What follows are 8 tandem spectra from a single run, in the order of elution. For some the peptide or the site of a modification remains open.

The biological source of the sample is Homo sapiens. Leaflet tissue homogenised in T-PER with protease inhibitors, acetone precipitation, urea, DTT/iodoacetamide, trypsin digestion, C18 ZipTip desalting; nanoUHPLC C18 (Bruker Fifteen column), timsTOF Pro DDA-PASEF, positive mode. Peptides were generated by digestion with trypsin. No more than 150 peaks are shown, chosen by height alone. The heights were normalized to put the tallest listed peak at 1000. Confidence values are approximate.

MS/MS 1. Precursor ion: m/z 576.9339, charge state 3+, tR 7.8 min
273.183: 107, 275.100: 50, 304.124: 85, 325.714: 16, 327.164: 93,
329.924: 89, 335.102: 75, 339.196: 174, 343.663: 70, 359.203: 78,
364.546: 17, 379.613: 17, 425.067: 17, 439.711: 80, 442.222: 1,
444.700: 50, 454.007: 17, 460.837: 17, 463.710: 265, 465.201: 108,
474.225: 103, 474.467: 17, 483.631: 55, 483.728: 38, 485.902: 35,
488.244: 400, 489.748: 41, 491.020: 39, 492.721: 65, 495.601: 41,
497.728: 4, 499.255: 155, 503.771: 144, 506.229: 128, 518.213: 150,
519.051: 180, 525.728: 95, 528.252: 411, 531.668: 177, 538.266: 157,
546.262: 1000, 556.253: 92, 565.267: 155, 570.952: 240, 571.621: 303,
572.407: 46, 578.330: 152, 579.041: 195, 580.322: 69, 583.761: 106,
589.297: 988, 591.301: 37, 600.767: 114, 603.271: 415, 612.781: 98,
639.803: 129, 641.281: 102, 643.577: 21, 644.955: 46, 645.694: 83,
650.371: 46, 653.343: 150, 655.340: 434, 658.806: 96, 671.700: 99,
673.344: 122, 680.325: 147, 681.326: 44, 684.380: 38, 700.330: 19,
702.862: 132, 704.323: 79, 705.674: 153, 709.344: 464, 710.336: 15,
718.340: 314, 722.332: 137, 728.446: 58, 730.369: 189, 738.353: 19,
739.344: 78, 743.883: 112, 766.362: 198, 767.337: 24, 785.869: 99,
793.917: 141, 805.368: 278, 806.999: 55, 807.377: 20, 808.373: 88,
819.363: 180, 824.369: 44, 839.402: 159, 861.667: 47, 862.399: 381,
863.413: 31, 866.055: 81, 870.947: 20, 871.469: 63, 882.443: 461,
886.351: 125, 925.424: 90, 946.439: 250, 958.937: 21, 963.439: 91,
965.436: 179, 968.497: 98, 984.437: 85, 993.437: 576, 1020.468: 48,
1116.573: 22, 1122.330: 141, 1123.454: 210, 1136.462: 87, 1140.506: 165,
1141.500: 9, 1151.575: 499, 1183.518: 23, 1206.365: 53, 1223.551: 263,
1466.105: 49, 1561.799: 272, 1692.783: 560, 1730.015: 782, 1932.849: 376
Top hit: RGGSTSYGTGSETESPR (firm)
Modifications: none | Matched intensity: 31% | Bond coverage: 9 of 16 | Measured neutral mass: 1727.780 Da
Peak labels: 359.20 = y3, 488.24 = y4, 506.23 = b11^2, 528.25 = b6-18, 546.26 = b6, 583.76 = y11-17^2, 589.30 = y5, 700.33 = y6-18, 718.34 = y6, 738.35 = a8, 766.36 = b8, 805.37 = y7, 862.40 = y8, 963.44 = y9, 993.44 = b11-18, 1020.47 = y10, 1123.45 = b12-17, 1140.51 = b12, 1141.50 = b12+i, 1183.52 = y11, 1223.55 = b13-18

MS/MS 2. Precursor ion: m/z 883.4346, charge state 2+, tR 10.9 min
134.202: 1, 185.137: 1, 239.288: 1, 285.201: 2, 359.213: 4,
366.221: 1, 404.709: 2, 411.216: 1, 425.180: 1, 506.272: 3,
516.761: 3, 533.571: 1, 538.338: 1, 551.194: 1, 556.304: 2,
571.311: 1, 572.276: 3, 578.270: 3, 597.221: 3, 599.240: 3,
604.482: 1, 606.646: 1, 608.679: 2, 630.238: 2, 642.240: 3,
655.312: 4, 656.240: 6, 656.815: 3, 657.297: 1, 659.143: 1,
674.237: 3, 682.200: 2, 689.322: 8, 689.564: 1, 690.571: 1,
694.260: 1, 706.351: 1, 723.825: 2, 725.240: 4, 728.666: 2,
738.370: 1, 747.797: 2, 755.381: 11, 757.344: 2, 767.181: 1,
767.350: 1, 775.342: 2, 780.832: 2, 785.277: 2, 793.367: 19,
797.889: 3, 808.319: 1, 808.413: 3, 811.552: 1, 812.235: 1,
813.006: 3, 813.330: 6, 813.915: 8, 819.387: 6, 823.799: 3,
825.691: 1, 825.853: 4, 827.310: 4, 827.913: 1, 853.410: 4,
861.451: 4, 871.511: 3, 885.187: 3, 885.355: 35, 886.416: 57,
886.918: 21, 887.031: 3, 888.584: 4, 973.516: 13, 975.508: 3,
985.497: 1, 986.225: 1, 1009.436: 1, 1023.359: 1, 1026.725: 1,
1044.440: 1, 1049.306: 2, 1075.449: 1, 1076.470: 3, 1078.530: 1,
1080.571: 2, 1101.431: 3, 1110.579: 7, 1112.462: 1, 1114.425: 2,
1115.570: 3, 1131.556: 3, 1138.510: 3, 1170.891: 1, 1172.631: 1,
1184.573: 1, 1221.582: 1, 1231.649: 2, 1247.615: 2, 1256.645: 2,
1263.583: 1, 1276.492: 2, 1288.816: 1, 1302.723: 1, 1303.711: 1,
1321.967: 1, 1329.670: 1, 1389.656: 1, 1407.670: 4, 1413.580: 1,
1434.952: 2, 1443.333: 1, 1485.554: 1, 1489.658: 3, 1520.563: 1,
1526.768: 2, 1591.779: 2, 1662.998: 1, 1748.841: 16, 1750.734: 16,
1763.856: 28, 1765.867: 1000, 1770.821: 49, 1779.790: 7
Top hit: KESSSHHPGIAEFPSR (tentative)
Measured neutral mass: 1764.855 Da
Peak labels: 506.27 = y4, 689.32 = y6-17, 706.35 = y6, 775.34 = b7-18, 793.37 = b7, 819.39 = y15^2, 973.52 = y9, 1110.58 = y10, 1131.56 = b11, 1247.62 = y11, 1389.66 = b13-18, 1407.67 = b13, 1591.78 = b15, 1765.87 = precursor

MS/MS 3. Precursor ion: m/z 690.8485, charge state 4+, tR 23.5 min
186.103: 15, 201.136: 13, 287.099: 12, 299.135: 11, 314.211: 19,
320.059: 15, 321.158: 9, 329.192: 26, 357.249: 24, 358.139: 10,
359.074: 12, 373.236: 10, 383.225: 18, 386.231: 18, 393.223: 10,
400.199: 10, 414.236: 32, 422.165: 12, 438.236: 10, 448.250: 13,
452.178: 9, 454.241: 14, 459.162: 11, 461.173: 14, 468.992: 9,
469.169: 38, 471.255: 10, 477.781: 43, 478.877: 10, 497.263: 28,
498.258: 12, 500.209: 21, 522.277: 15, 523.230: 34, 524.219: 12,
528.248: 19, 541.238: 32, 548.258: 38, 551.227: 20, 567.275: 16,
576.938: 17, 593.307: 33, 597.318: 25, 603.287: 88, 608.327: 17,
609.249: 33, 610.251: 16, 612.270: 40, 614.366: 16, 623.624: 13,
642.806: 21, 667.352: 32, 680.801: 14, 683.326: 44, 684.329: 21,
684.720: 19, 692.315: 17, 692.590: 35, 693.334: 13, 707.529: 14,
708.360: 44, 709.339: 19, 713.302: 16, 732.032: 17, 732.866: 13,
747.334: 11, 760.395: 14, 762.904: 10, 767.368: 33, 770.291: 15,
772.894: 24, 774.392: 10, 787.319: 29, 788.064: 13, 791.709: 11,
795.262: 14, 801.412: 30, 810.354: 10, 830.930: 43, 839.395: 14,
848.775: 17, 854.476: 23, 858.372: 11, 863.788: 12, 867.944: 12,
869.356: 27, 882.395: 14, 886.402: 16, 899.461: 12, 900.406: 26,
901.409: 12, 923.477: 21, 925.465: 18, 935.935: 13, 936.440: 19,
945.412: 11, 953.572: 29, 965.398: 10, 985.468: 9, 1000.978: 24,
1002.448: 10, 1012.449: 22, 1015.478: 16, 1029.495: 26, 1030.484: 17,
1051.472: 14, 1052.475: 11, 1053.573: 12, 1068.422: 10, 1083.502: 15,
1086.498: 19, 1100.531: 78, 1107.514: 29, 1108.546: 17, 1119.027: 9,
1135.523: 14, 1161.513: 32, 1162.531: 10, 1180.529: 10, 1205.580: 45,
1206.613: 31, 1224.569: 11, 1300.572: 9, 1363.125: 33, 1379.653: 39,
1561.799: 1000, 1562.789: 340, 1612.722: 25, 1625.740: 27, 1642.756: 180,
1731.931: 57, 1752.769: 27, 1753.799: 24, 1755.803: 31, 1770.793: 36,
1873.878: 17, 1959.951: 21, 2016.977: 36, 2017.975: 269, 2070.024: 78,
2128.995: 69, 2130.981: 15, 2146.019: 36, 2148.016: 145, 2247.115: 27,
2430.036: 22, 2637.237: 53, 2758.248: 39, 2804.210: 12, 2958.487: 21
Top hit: SLLSNVEGDNAVPMQHN[Deamidated]NRPTQPLK (tentative); else SLLSNVEGDNAVPMQHNN[Deamidated]RPTQPLK (speculative); else SLLSNVEGDNAVPMQ[Deamidated]HNNRPTQPLK (speculative); else SLLSNVEGDNAVPMQHNNRPTQ[Deamidated]PLK (speculative)
The doubt is over which residue is modified.
Measured neutral mass: 2759.365 Da
Peak labels, assuming the first: 287.10 = int(GDN), 314.21 = b3, 357.25 = y3, 358.14 = int(GDNA), 383.23 = b4-18, 414.24 = int(LSNV), 497.26 = b5-18, 498.26 = b5-17, 597.32 = b6-17, 609.25 = int(PMQHN[Deamidated]), 610.25 = int(PMQHN[Deamidated])+i, 667.35 = y11^2, 693.33 = b19^3, 732.87 = y12^2, 772.89 = y13-17^2, 830.93 = y14^2, 923.48 = y16^2, 953.57 = y8, 1000.98 = y18-17^2, 1012.45 = b10-17, 1029.50 = b10, 1030.48 = b19-18^2, 1083.50 = b11-17, 1100.53 = b11, 1561.80 = y13, 1562.79 = y13+i, 1731.93 = y15, 2017.98 = y18, 2129.00 = y19-18

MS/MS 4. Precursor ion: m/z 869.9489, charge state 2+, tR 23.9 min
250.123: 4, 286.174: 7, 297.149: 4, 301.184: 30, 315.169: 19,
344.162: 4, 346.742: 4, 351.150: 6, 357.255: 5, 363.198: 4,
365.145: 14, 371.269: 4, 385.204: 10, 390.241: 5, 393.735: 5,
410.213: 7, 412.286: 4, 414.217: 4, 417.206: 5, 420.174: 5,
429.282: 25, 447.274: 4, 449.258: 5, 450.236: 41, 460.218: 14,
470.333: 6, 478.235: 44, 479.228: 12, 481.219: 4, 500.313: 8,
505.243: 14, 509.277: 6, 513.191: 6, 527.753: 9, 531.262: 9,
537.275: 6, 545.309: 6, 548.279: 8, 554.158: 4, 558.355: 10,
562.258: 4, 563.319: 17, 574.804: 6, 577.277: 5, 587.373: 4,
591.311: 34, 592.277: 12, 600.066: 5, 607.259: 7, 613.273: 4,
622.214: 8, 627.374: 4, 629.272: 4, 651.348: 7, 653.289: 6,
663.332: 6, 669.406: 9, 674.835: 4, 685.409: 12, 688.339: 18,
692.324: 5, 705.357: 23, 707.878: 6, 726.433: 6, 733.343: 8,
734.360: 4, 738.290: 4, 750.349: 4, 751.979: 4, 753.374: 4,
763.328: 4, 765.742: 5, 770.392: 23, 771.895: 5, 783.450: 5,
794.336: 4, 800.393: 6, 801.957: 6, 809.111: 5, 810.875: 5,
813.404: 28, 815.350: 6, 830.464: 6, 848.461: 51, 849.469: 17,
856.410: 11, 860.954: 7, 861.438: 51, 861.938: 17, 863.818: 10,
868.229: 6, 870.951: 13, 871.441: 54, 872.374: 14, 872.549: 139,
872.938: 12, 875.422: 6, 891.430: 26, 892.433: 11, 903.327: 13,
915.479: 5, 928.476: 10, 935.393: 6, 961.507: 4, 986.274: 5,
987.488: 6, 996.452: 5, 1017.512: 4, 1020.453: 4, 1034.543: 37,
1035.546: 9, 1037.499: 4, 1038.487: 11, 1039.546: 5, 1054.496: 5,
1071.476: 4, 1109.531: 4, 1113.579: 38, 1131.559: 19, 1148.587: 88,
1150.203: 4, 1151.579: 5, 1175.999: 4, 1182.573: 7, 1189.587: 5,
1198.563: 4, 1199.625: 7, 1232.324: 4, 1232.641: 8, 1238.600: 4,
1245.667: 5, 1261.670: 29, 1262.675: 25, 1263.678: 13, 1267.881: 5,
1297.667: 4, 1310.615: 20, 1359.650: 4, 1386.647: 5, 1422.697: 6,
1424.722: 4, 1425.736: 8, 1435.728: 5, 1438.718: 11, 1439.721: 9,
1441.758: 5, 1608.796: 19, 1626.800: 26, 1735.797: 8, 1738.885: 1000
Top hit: ISNYLNWYQQKPGK (firm)
Modifications: none | Matched intensity: 67% | Bond coverage: 10 of 13 | Measured neutral mass: 1737.883 Da
Peak labels: 301.18 = y3, 315.17 = b3, 365.15 = int(SNY), 414.22 = int(LNW), 429.28 = y4, 450.24 = a4, 460.22 = b4-18, 478.24 = b4, 505.24 = int(NYLN), 548.28 = int(YQQK), 563.32 = a5, 574.80 = y9^2, 577.28 = int(YLNW), 591.31 = b5, 685.41 = y6, 688.34 = b6-17, 705.36 = b6, 813.40 = y13^2, 848.46 = y7, 849.47 = y7+i, 860.95 = precursor-18^2, 861.44 = precursor-17^2, 861.94 = precursor-17^2+i, 891.43 = b7, 892.43 = b7+i, 1017.51 = y8-17, 1034.54 = y8, 1035.55 = y8+i, 1054.50 = b8, 1131.56 = y9-17, 1148.59 = y9, 1182.57 = b9, 1261.67 = y10, 1262.68 = y10+i, 1263.68 = y10+2i, 1310.62 = b10, 1424.72 = y11, 1438.72 = b11, 1439.72 = b11+i, 1608.80 = y13-17, 1738.89 = precursor

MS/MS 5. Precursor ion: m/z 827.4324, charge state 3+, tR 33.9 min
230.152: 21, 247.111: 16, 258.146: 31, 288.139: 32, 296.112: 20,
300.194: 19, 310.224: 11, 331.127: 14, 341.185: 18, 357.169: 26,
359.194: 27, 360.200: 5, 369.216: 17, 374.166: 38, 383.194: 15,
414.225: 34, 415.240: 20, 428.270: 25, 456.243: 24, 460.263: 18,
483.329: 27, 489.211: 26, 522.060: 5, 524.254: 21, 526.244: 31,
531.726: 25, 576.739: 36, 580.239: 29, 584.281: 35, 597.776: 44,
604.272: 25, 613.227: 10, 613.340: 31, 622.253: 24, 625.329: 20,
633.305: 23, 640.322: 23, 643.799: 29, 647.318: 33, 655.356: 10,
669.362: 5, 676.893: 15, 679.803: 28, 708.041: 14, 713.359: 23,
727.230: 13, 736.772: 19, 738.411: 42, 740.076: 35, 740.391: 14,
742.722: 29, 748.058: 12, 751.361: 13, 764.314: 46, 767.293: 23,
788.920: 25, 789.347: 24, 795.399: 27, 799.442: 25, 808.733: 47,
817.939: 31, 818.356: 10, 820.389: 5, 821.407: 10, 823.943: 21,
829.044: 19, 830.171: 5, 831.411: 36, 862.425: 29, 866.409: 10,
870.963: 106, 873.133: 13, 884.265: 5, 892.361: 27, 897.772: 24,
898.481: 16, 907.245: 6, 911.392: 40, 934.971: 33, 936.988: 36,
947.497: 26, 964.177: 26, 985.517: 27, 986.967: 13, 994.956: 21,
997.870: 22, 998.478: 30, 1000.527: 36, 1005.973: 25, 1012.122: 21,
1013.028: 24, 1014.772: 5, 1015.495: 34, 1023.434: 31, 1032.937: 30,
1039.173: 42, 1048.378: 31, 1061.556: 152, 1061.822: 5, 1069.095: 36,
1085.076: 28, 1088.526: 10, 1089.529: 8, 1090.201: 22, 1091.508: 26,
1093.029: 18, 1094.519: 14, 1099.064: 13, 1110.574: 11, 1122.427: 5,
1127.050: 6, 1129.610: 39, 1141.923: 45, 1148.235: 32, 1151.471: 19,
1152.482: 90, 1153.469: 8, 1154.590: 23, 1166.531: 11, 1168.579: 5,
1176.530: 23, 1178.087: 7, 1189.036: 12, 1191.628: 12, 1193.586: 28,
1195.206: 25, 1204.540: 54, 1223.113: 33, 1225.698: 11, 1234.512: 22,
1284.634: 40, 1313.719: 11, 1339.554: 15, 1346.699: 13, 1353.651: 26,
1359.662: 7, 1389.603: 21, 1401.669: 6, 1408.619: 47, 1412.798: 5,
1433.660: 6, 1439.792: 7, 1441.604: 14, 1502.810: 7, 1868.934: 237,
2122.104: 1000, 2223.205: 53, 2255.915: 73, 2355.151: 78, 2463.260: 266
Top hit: SGLTPGVEYVYTIQVLRDGQER (good)
Modifications: none | Matched intensity: 27% | Bond coverage: 4 of 21 | Measured neutral mass: 2479.275 Da
Peak labels: 230.15 = a3, 258.15 = b3, 341.19 = b4-18, 359.19 = b4, 360.20 = b4+i, 369.22 = int(GLTP), 383.19 = int(PGVE), 456.24 = b5, 604.27 = y5, 1013.03 = y17^2, 1061.56 = y18^2, 2122.10 = y18

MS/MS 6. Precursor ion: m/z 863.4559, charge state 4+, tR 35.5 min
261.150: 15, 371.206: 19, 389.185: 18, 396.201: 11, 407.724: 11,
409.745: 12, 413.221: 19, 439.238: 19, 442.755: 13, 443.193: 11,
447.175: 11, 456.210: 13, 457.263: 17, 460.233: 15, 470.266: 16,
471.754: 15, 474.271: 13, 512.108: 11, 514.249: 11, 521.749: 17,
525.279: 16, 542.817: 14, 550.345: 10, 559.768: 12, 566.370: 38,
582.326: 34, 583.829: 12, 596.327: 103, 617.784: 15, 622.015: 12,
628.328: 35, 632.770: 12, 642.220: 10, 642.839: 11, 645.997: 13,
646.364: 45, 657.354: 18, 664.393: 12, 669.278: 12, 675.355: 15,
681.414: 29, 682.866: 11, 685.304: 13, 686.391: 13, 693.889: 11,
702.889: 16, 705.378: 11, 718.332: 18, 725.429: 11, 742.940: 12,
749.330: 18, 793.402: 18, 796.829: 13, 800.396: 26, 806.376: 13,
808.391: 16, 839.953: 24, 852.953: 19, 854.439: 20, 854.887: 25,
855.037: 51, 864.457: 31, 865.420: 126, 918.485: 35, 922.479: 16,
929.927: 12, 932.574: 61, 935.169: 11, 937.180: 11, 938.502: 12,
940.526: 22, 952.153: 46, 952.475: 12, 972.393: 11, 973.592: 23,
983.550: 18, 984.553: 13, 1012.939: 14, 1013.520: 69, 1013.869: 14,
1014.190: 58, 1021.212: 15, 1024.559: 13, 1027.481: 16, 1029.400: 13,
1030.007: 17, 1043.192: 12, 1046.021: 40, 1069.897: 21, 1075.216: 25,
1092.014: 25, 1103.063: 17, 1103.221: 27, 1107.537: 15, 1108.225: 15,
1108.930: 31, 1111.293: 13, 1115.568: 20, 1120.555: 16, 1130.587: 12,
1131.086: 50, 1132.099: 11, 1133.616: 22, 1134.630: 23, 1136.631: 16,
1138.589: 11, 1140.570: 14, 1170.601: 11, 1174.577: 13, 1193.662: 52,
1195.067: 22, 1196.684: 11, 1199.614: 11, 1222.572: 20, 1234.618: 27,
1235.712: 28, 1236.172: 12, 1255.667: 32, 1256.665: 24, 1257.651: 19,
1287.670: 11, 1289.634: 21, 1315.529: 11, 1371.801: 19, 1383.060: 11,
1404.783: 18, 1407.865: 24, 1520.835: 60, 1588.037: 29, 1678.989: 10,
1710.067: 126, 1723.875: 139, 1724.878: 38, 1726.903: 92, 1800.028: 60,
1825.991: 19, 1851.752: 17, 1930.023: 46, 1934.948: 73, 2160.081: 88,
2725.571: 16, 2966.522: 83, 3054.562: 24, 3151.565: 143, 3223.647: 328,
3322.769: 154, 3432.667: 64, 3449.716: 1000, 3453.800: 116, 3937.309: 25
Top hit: KVADALTNAVAHVDDMPNALSALSDLHAH[Carbamidomethyl]KLR (speculative); else KVADALTNAVAHVDDMPNALSALSDLHAHK[Carbamidomethyl]LR (speculative)
The doubt is over which residue is modified.
Measured neutral mass: 3449.794 Da
Peak labels, assuming the first: 409.75 = y6^2, 596.33 = b12^2, 664.39 = y5-17, 681.41 = y5, 693.89 = y12-18^2, 702.89 = y12^2, 983.55 = b10, 984.55 = b10+i, 1075.22 = y30^3, 1103.06 = b22^2, 1108.23 = y31^3, 1130.59 = y20^2, 1133.62 = y9, 1234.62 = y22^2, 1404.78 = y12, 2966.52 = y27, 3223.65 = y30

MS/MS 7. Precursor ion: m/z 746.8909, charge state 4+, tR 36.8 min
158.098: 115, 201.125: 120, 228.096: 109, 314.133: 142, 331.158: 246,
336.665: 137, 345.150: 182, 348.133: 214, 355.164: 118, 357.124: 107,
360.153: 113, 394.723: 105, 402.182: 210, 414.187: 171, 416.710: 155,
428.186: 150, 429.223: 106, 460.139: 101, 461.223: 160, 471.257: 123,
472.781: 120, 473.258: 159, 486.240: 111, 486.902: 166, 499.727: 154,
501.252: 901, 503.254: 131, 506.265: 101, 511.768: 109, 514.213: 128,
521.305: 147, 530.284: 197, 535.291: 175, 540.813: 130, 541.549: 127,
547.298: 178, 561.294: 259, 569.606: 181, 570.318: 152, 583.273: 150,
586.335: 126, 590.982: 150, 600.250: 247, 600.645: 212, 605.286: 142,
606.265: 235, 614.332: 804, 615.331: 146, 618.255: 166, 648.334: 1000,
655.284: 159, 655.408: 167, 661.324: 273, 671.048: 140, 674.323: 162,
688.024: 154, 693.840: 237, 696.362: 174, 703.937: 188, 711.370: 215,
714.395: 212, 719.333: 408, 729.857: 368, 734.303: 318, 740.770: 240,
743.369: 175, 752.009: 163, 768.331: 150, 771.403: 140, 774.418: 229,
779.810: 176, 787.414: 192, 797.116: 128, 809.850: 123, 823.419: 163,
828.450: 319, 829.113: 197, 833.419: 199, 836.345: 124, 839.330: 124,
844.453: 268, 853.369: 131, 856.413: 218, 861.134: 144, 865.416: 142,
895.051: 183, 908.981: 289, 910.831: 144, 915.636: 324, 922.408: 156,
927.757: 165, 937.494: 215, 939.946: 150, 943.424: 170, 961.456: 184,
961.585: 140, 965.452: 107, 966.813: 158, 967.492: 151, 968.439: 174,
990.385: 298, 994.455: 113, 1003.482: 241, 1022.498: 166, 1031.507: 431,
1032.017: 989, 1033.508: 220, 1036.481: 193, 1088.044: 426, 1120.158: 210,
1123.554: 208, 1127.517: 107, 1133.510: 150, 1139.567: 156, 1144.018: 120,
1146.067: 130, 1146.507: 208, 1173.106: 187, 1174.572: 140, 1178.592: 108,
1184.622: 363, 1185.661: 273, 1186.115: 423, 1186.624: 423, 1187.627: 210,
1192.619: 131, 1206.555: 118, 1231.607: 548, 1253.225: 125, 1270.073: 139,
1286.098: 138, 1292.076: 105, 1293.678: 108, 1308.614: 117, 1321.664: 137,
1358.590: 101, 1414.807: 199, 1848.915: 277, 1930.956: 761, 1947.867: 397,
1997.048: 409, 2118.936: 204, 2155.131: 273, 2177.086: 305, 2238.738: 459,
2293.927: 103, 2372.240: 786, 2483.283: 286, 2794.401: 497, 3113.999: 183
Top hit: [Carbamidomethyl]-IAC[Carbamidomethyl]VLPVLMDGIQSHPQKPFYTVGEK (speculative)
Measured neutral mass: 2983.534 Da
Peak labels: 402.18 = b3, 473.26 = a4, 501.25 = b4, 586.34 = a5, 614.33 = b5, 615.33 = b5+i, 696.36 = y6, 823.42 = y14^2, 1022.50 = y18-18^2, 1031.51 = y18^2, 1032.02 = y18^2+i, 1088.04 = y19^2, 1186.12 = y21^2, 1186.62 = y21^2+i, 1293.68 = y11, 1930.96 = y17

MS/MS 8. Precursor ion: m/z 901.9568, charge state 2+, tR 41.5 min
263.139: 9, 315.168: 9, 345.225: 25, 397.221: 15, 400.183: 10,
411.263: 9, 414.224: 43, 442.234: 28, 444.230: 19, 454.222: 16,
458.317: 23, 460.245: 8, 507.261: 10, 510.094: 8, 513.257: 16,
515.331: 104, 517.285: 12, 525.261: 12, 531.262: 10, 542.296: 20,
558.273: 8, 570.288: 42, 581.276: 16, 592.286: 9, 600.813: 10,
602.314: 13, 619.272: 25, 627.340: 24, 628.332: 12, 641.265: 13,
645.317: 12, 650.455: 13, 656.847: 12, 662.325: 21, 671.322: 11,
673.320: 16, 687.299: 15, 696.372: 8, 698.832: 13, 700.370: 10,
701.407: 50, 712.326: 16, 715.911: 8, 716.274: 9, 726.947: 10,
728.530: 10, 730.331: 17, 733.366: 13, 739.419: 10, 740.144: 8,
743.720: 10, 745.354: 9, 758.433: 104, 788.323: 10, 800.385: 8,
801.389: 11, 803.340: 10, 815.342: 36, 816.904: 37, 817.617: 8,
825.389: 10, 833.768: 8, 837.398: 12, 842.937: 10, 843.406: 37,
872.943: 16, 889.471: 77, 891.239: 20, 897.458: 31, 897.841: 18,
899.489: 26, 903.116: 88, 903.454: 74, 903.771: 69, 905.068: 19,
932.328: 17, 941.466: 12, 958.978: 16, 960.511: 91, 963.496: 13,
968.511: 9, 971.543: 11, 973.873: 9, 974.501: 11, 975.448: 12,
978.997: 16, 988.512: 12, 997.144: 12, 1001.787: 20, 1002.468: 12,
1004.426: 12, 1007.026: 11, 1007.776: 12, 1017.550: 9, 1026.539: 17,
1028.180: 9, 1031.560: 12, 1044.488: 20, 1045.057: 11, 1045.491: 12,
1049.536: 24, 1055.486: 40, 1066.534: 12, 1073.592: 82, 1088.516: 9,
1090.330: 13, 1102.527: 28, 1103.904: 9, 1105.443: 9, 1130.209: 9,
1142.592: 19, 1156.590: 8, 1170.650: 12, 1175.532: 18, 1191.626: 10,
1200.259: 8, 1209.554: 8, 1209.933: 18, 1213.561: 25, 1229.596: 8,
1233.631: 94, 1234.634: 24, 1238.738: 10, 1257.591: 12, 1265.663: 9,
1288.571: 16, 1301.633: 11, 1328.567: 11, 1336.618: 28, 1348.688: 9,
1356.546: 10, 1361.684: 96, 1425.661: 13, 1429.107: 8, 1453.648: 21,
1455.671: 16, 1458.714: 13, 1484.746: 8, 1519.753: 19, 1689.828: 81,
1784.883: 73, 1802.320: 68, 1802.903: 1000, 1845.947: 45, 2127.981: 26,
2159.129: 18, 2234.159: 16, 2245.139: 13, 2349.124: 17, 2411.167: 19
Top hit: LGN[Deamidated]GVQC[Carbamidomethyl]LAMGWGLLGR (good)
Modifications: deamidation on N3 and carbamidomethylation on C7 | Matched intensity: 50% | Bond coverage: 12 of 16 | Measured neutral mass: 1801.899 Da
Peak labels: 345.23 = y3, 400.18 = int(N[Deamidated]GVQ), 442.23 = b5, 458.32 = y4, 515.33 = y5, 542.30 = a6, 570.29 = b6, 701.41 = y6, 730.33 = b7, 758.43 = y7, 816.90 = y15^2, 825.39 = b8-18, 843.41 = b8, 889.47 = y8, 960.51 = y9, 1073.59 = y10, 1233.63 = y11, 1234.63 = y11+i, 1288.57 = b12, 1328.57 = b13-17, 1361.68 = y12, 1458.71 = b14, 1689.83 = y16, 1802.90 = precursor